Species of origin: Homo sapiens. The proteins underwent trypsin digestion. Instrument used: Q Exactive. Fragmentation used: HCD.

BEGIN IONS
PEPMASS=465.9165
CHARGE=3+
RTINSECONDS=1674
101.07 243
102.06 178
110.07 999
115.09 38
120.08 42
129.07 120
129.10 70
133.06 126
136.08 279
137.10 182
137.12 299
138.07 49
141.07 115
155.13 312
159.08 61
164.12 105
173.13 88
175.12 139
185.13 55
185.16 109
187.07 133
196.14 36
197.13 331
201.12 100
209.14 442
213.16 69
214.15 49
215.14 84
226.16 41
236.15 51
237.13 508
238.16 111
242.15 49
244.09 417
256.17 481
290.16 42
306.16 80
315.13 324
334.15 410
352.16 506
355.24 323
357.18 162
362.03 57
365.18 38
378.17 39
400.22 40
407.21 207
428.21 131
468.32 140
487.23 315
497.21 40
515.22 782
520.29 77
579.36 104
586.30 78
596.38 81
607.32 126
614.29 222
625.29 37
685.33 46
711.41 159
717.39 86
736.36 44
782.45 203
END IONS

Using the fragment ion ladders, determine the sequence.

The neutral mass of the precursor (m/z 465.9165, 3+) is 1394.728 Da.

y series | from C-terminus | start H2O + H+ (19.018):
y1 155.13: +136.11 = K(+8.01)
y2 256.17: +101.04 = T
y3 355.24: +99.07 = V
y4 468.32: +113.08 = L/I
y5 596.38: +128.06 = Q
y6 711.41: +115.03 = D
y7 782.45: +71.04 = A
What remains between the final y ion and the whole peptide (MH+)? 613.28 = a gap, left open

We read the b series from the N-terminus, starting from a proton (1.007):
b2 237.13: +236.12 = a gap that fits H + V (order open)
b3 352.16: +115.03 = D
b4 515.22: +163.06 = Y
b5 614.29: +99.07 = V
b6 685.33: +71.04 = A

What the steps support is [gap 236.12]DYVADQLVTK(+8.01); they leave the rest open. Leu and Ile weigh the same, so both are written L.

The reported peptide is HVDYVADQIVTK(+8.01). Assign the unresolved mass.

HV weighs 236.127, for the gap of 236.12.
Total: 1394.729 Da calculated, 1394.728 Da from the precursor.

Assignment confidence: 99%
Matched peaks:
mz,ion
101.07,imm. Q
110.07,imm. H
136.08,imm. Y
137.12,y1-18
155.13,y1
159.08,int(AD-28)
173.13,int(VT-28)
185.16,int(IV-28)
187.07,int(AD)
201.12,int(VT)
209.14,a2
213.16,int(IV)
214.15,int(QI-28)
237.13,b2
238.16,y2-18
242.15,int(QI)
244.09,int(DQ)
256.17,y2
315.13,int(ADQ)
334.15,b3-18
352.16,b3
355.24,y3
357.18,int(DQI)
378.17,int(VDY)
428.21,int(ADQI)
468.32,y4
487.23,a4
497.21,b4-18
515.22,b4
579.36,y5-17
586.30,a5
596.38,y5
614.29,b5
685.33,b6
711.41,y6
782.45,y7